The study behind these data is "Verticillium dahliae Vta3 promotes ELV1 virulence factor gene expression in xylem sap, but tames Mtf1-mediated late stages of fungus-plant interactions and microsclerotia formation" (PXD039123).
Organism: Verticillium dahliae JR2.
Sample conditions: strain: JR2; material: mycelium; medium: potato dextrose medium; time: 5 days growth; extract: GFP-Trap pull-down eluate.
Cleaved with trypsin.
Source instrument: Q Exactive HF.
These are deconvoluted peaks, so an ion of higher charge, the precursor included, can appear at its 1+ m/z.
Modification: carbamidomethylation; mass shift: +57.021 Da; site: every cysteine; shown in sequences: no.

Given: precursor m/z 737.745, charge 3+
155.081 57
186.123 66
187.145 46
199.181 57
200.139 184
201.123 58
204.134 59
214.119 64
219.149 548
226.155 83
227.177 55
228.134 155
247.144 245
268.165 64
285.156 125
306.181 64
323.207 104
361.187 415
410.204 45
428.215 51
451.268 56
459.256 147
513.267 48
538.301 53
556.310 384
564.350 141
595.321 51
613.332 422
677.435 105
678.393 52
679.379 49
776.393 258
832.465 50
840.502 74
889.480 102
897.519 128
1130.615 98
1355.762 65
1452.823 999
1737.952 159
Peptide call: FVNLGIDPPKGALLYGPPGTGK [confident, 99%]
Elemental formula: C104H163N25O28
Calculated mass: 2210.2099 Da
Matched intensity: 89%
Backbone bonds with an ion: 12 of 21
Source protein: 26S proteasome regulatory subunit 7 homolog (BJF96_g4745, A0A2J8CVQ2)
Residues whose order the peaks leave open: F1-V2, G5-D7, P9-K10, G11-L13, P18-T20, G21-K22
Peak labels: internal GP = 155.081; y2-H2O = 186.123; internal LL-CO = 199.181; internal NL-CO = 200.139; y2 = 204.134; internal VN = 214.119; a2 = 219.149; internal PK = 226.155; internal LL = 227.177; internal NL = 228.134; b2 = 247.144; internal NLG = 285.156; internal PPK = 323.207; b3 = 361.187; internal PPGTG = 410.204; internal PPKGA = 451.268; y5 = 459.256; y6-H2O = 538.301; y6 = 556.310; internal PPKGAL = 564.350; y7-H2O = 595.321; y7 = 613.332; y14^2 = 678.393; y8 = 776.393; y17-NH3^2 = 832.465; y9 = 889.480; y12 = 1130.615; y14 = 1355.762; y15 = 1452.823; y18 = 1737.952